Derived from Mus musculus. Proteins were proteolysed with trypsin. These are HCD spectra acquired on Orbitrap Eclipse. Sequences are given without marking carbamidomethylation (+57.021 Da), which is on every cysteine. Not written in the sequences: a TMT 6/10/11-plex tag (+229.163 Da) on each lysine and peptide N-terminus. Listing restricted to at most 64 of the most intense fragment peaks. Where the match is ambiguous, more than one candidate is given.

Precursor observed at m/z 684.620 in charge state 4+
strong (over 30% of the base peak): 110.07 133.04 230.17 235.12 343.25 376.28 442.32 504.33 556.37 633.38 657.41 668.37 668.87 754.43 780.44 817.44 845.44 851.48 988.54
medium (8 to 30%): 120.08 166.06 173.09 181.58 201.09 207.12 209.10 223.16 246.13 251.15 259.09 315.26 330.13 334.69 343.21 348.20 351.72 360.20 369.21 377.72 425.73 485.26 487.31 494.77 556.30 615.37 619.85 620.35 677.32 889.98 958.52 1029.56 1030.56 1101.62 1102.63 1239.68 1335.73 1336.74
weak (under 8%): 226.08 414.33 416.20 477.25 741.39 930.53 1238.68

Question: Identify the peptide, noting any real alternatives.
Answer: LVNECLAEELPHIHAFEQK [high]

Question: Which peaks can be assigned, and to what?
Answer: 110.07 imm. H | 120.08 imm. F | 133.04 imm. C(cam) | 173.09 internal AE-CO | 201.09 internal AE | 207.12 internal PH-CO | 209.10 internal HA | 223.16 internal HI-CO | 230.17 whole tag | 235.12 internal PH | 251.15 internal HI | 259.09 internal EE | 315.26 a1+ | 330.13 internal AEE | 343.25 b1+ | 348.20 internal LPH | 376.28 y1+ | 414.33 a2+ | 442.32 b2+ | 477.25 internal ELPH | 485.26 internal PHIH | 487.31 y2-NH3+ | 494.77 y6++ | 504.33 y2+ | 556.30 internal PHIHA | 556.37 b3+ | 615.37 y3-H2O+ | 619.85 y8++ | 620.35 y8++ isotope | 633.38 y3+ | 668.37 y9++ | 668.87 y9++ isotope | 780.44 y4+ | 817.44 a5+ | 845.44 b5+ | 851.48 y5+ | 930.53 a6+ | 958.52 b6+ | 988.54 y6+ | 1029.56 b7+ | 1030.56 b7+ isotope | 1101.62 y7+ | 1102.63 y7+ isotope | 1238.68 y8+ | 1239.68 y8+ isotope | 1335.73 y9+ | 1336.74 y9+ isotope

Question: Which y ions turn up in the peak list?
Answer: y1, y2, y3, y4, y5, y6, y7, y8 and y9.